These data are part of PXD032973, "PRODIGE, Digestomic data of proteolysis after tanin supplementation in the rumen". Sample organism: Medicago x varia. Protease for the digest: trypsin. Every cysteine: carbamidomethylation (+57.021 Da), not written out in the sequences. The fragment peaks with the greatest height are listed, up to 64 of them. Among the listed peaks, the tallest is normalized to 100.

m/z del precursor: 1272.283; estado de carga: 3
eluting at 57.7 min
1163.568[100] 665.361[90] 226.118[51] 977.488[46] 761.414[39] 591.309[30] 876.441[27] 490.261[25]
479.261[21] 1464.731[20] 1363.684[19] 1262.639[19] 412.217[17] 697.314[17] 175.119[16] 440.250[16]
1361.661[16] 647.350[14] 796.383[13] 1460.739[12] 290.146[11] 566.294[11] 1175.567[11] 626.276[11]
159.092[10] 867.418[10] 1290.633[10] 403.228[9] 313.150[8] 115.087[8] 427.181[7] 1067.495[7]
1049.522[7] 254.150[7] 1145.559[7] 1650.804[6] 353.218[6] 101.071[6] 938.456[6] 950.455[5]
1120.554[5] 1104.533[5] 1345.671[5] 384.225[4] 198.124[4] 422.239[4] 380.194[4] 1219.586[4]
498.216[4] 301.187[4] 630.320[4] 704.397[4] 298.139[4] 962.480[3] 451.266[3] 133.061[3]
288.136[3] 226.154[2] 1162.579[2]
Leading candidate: VSPQPGVPAEEAGAAVAAESSTGTWTTVWTDGLTSLDR
P(correct): 0.99
Theoretical neutral mass: 3813.8333 Da; Backbone bonds with an ion: 22 of 37
Assignments:
* 101.071 = imm(Q)
* 159.092 = imm(W)
* 175.119 = y1
* 198.124 = internal PQ-CO
* 226.118 = internal PQ
* 254.150 = internal PGV
* 288.136 = internal TW
* 290.146 = y2
* 298.139 = internal PAE
* 313.150 = internal SPQ
* 380.194 = internal PQPG
* 384.225 = a4
* 403.228 = y3
* 412.217 = b4
* 422.239 = internal PGVPA
* 427.181 = internal PAEE
* 479.261 = internal PQPGV
* 490.261 = y4
* 498.216 = internal PAEEA
* 566.294 = b6
* 591.309 = y5
* 647.350 = b7-H2O
* 665.361 = b7
* 704.397 = y6
* 761.414 = y7
* 867.418 = y15-H2O++
* 876.441 = y8
* 977.488 = y9
* 1162.579 = b12
* 1163.568 = y10
* 1219.586 = b13
* 1262.639 = y11
* 1290.633 = b14
* 1345.671 = y12-H2O
* 1361.661 = b15
* 1363.684 = y12
* 1460.739 = b16
* 1464.731 = y13
* 1650.804 = y14